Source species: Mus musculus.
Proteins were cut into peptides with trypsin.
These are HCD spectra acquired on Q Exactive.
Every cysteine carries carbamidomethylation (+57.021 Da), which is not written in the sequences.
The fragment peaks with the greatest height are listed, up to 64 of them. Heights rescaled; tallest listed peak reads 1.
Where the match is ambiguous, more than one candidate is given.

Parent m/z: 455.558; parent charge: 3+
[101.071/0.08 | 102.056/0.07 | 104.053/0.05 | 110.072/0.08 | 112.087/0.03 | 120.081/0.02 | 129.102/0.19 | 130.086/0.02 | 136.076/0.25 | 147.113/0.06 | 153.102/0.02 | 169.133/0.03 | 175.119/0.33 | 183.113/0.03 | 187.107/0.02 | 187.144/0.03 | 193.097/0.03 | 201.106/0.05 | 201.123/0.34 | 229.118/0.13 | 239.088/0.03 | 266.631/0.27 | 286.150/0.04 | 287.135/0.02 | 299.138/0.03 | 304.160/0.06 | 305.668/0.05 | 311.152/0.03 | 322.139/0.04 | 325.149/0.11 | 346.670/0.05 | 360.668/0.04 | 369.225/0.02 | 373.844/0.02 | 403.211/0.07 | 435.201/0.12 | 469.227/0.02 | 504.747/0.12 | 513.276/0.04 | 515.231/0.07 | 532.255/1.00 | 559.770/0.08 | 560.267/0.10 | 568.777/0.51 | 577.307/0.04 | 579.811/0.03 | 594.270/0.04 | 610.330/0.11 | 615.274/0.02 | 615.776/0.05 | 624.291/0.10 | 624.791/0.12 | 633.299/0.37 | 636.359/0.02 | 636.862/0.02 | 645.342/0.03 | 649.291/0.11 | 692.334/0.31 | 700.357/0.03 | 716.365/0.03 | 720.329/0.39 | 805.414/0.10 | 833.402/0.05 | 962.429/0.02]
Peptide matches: not identified